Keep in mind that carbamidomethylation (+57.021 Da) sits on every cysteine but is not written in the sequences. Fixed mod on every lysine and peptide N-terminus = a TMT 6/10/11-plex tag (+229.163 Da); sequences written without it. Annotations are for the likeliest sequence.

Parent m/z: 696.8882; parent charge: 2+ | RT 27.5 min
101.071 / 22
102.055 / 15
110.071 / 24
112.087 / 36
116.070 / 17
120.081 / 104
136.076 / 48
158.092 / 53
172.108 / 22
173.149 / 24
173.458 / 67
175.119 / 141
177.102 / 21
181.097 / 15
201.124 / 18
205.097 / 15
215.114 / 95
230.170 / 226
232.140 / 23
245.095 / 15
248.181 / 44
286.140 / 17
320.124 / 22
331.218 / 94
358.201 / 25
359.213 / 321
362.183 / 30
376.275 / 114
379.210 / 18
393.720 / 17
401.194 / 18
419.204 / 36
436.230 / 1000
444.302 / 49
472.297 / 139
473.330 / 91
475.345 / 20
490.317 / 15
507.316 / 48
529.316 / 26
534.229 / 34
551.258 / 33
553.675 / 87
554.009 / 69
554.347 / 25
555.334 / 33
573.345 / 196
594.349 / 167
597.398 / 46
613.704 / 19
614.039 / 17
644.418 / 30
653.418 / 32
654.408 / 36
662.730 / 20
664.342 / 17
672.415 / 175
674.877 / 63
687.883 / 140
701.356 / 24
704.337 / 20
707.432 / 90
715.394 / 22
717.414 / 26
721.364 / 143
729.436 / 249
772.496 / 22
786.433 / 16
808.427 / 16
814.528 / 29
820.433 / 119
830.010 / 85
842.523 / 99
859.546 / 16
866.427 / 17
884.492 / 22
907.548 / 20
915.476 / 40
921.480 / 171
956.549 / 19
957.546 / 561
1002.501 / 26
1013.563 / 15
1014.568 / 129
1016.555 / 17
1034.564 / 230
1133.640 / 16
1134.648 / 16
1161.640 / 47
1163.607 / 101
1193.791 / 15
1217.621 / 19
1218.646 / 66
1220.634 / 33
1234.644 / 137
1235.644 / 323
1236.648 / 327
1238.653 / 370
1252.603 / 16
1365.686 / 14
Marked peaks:
175.119 → y1
232.140 → y2
379.210 → y3
436.230 → y4
551.258 → y5
664.342 → y6
721.364 → y7
820.433 → y8
921.480 → y9
1034.564 → y10
359.213 → b1
472.297 → b2
573.345 → b3
672.415 → b4
729.436 → b5
842.523 → b6
957.546 → b7
1014.568 → b8
1161.640 → b9
158.092 → y1-NH3
215.114 → y2-NH3
362.183 → y3-NH3
419.204 → y4-NH3
534.229 → y5-NH3
704.337 → y7-NH3
1016.555 → y10-H2O
555.334 → b3-H2O
654.408 → b4-H2O
331.218 → a1
444.302 → a2
644.418 → a4
814.528 → a6
1133.640 → a9
687.883 → p-H2O 2+
177.102 → internal GF-CO
201.124 → internal TV
205.097 → internal GF
286.140 → internal GIN[+0.9840]
320.124 → internal N[+0.9840]GF
102.055 → imm E
112.087 → imm R-NH3
120.081 → imm F
230.170 → cleaved tag
1134.648 → a9 isotope
Call: ELTVGIN[+0.9840]GFGR (confidence 99%)
Formula: C59[13C]4H102N15[15N]O19
Calculated mass: 1391.7612 Da
Mass error: +0.5 ppm
Intensity explained: 62%
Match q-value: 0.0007
Protein match: Glyceraldehyde-3-phosphate dehydrogenase, testis-specific (GAPDHS, O14556)
Position in protein: 75-85

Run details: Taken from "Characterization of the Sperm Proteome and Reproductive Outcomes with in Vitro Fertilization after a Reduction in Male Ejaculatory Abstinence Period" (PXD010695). The sample material stems from Homo sapiens. Experimental condition: material: sperm from semen; clinical group: normal. The peptides result from digestion with trypsin. Data were collected with HCD fragmentation on Orbitrap Fusion.